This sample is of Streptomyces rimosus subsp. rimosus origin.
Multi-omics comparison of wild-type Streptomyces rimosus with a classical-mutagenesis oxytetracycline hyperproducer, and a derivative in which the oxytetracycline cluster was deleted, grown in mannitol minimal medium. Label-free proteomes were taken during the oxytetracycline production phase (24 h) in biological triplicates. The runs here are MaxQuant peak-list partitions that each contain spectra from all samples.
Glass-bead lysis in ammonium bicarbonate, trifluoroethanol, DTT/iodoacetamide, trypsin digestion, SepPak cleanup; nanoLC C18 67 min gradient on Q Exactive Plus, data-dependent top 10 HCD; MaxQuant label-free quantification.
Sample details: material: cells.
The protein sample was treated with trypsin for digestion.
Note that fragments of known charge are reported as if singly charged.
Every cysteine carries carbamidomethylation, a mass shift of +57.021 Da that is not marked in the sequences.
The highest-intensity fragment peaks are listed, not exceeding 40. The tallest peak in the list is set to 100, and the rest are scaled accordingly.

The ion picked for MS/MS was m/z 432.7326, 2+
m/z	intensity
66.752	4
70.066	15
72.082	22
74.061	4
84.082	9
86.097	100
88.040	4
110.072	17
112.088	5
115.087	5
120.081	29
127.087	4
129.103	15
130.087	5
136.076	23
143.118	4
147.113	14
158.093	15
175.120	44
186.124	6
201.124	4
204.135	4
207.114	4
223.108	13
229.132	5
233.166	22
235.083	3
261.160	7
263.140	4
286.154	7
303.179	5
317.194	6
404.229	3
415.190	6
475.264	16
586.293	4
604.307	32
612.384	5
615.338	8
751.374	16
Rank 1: IFEATGAR, 99%
Modifications: none
Precursor error: +0.6 ppm
From protein: Dibenzothiophene desulfurization enzyme C (soxC2, A0ABY3YX01)
Protein positions: 351-358
Measured neutral mass: 863.451 Da
Order taken from the database: G6-A7
Assigned peaks:
66.752	4	?
70.066	15	?
72.082	22	?
74.061	4	immonium T
84.082	9	?
86.097	100	immonium L/I
88.040	4	?
110.072	17	?
112.088	5	immonium R-NH3
115.087	5	?
120.081	29	immonium F
127.087	4	?
129.103	15	?
130.087	5	?
136.076	23	?
143.118	4	?
147.113	14	?
158.093	15	y1-NH3
175.120	44	y1
186.124	6	?
201.124	4	?
204.135	4	?
207.114	4	?
223.108	13	?
229.132	5	y2-NH3
233.166	22	a2
235.083	3	?
261.160	7	b2
263.140	4	?
286.154	7	y3-NH3
303.179	5	y3
317.194	6	?
404.229	3	y4
415.190	6	?
475.264	16	y5
586.293	4	y6-H2O
604.307	32	y6
612.384	5	?
615.338	8	?
751.374	16	y7